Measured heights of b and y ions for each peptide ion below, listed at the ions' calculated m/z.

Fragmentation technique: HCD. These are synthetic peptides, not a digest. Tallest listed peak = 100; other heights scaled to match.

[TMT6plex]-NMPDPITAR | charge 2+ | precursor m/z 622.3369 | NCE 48
(557.34, 100) (y5)
(344.21, 79) (b1)
(175.12, 49) (y1)
(687.33, 49) (b4)
(475.25, 40) (b2)
(246.16, 8) (y2)
(347.20, 7) (y3)
(460.29, 3) (y4)
(572.31, 2) (b3)
(769.42, 2) (y7)
(784.39, 2) (b5)
(897.47, 1) (b6)

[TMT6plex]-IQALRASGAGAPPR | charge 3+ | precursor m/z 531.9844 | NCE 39
(613.36, 100) (b11++)
(577.85, 85) (b10++)
(542.35, 45) (b3)
(175.12, 40) (y1)
(369.22, 35) (y3)
(497.28, 30) (y5)
(626.35, 30) (y13++)
(406.27, 25) (b5++)
(471.31, 25) (b2)
(625.34, 25) (y7)
(783.41, 25) (y9)
(712.37, 20) (y8)
(343.25, 15) (b1)
(655.43, 15) (b4)
(272.17, 10) (y2)
(513.82, 10) (b8++)
(549.34, 10) (b9++)
(562.32, 10) (y12++)
(568.32, 10) (y6)
(710.42, 10) (b13++)
(440.26, 5) (y4)
(526.80, 5) (y11++)
(661.89, 5) (b12++)

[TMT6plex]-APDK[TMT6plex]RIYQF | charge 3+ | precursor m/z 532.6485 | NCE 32
(542.33, 100) (y6++)
(513.29, 52) (b3)
(648.37, 12) (y8++)
(301.21, 7) (b1)
(435.78, 3) (b4++)
(166.09, 2) (y1)
(651.90, 2) (b7++)
(294.14, 1) (y2)
(513.83, 1) (b5++)
(715.93, 1) (b8++)

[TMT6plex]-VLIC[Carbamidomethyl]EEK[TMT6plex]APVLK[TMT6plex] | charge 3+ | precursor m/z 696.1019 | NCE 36
(685.48, 100) (y4)
(701.41, 95) (b8++)
(879.53, 77) (y11++)
(665.89, 67) (b7++)
(329.24, 54) (b1)
(376.28, 42) (y1)
(442.32, 37) (b2)
(766.45, 36) (y9++)
(756.52, 35) (y5)
(822.99, 32) (y10++)
(557.39, 31) (y6++)
(799.47, 31) (b10++)
(489.36, 29) (y2)
(621.91, 27) (y7++)
(555.41, 26) (b3)
(856.02, 24) (b11++)
(844.48, 14) (b5)
(973.52, 13) (b6)
(749.94, 10) (b9++)
(715.44, 4) (b4)
(588.43, 3) (y3)
(1401.82, 3) (b8)